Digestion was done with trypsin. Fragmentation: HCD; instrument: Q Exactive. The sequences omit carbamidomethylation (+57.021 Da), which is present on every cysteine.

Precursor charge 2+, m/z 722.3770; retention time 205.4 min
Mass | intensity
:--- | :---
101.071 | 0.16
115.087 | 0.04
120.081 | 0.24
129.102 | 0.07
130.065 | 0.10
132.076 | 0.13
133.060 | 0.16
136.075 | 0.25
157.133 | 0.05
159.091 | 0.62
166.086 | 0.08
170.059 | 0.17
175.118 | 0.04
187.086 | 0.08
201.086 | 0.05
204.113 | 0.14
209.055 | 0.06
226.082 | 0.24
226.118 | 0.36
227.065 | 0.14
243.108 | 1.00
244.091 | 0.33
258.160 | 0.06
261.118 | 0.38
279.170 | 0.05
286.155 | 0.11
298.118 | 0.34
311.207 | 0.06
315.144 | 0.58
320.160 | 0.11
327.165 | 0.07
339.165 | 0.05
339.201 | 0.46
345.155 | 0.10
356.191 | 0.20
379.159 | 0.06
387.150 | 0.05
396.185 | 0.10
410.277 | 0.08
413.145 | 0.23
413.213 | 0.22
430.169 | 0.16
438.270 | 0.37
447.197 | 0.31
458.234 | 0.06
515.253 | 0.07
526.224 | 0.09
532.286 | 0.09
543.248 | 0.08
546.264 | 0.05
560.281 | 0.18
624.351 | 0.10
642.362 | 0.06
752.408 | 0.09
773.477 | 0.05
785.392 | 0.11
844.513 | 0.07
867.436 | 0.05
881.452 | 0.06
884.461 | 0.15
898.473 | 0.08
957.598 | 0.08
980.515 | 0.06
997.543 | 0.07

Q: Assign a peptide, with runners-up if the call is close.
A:
  NQLGFPQIVWQN (strong)

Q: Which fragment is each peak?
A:
243.108 b2+
159.091 immonium W
315.144 int WQ
339.201 int PQI
261.118 y2+
438.270 int PQIV
226.118 int PQ
244.091 y2-NH3+
447.197 y3+
120.081 immonium F
226.082 b2-NH3+
413.213 b4+
356.191 b3+
560.281 b5+
430.169 y3-NH3+
101.071 immonium Q
133.060 y1+
884.461 y7+
785.392 b7+
286.155 int VW
624.351 int PQIVW
396.185 b4-NH3+
752.408 int PQIVWQ
532.286 a5+
898.473 b8+
997.543 b9+
980.515 b9-NH3+
258.160 int VW-CO
881.452 b8-NH3+
867.436 y7-NH3+
546.264 y4+
339.165 b3-NH3+